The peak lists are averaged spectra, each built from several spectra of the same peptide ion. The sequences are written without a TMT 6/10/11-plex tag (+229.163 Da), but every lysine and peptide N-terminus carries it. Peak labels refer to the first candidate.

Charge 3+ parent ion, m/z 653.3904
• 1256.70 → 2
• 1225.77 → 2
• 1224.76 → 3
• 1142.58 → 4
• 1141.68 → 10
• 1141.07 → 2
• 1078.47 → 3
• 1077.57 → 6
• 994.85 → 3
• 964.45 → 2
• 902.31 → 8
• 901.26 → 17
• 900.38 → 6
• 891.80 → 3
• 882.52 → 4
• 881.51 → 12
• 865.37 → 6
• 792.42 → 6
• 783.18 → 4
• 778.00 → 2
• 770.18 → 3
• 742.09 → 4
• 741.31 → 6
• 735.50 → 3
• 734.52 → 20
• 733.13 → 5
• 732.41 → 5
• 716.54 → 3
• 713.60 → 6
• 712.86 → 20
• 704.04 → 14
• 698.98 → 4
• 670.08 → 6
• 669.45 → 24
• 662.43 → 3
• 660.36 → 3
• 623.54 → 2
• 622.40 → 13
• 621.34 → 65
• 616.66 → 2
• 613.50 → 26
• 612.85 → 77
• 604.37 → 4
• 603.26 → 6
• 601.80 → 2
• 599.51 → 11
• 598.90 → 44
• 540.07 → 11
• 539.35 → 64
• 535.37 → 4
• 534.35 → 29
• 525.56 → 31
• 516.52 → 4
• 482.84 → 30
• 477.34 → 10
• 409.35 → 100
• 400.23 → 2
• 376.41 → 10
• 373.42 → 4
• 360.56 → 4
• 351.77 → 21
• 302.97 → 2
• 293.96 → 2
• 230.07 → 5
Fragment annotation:
b3(2+)	409.35
b6(2+)	612.85
y4	621.34
b5(2+)	539.35
b4(2+)	482.84
y3	534.35
b7(2+)	669.45
b2(2+)	351.77
y5	734.52
b8(2+)	712.86
b8-H2O(2+)	704.04
y4 isotope	622.40
y6	881.51
y2	477.34
y8	1141.68
y1	376.41
b5	1077.57
y3 isotope	535.37
y8 isotope	1142.58
y6 isotope	882.52
b6	1224.76
b5 isotope	1078.47
y5 isotope	735.50
b6 isotope	1225.77
b4	964.45
y9	1256.70
Candidate peptides:
  KDDFLFISGTK | 99%
Monoisotopic mass: 1957.1493 Da
Intensity explained: 67%
Backbone bonds with an ion: 9 of 10

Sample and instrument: The sample originates from Zea mays. Fragmentation was done with CID. Expect fragment mass errors of up to 0.5 m/z.